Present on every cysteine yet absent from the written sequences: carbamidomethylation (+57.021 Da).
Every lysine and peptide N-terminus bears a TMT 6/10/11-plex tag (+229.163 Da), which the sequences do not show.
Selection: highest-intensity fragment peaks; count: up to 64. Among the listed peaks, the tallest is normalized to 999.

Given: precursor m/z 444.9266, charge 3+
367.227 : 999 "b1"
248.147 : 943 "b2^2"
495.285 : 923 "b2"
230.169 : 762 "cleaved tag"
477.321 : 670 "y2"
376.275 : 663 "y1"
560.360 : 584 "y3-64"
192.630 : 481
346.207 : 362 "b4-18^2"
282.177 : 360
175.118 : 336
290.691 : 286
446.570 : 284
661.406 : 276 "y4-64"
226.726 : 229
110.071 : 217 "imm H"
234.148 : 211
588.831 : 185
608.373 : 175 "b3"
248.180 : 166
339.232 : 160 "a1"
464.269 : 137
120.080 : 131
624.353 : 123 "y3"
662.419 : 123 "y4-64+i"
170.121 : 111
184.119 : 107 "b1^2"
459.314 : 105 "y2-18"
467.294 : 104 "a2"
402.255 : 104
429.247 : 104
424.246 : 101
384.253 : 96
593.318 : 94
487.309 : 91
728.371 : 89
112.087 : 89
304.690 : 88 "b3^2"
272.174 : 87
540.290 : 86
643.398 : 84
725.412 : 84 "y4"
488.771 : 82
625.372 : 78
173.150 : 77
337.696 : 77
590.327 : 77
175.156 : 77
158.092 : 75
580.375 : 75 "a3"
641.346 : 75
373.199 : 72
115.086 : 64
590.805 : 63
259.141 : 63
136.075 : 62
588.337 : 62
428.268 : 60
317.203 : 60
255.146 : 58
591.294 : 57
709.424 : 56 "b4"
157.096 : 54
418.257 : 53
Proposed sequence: HQLTM[Oxidation]TK, high, 99%
Modifications: oxidation on M5 | Elemental formula: C52[13C]8H103N13[15N]2O16S | Calculated mass: 1331.7637 Da | Measured neutral mass: 1331.758 Da

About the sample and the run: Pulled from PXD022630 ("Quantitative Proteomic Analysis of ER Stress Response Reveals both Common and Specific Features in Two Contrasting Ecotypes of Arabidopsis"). Species: Arabidopsis thaliana. Proteolysis was carried out with trypsin. MS/MS on Q Exactive, fragmentation by HCD.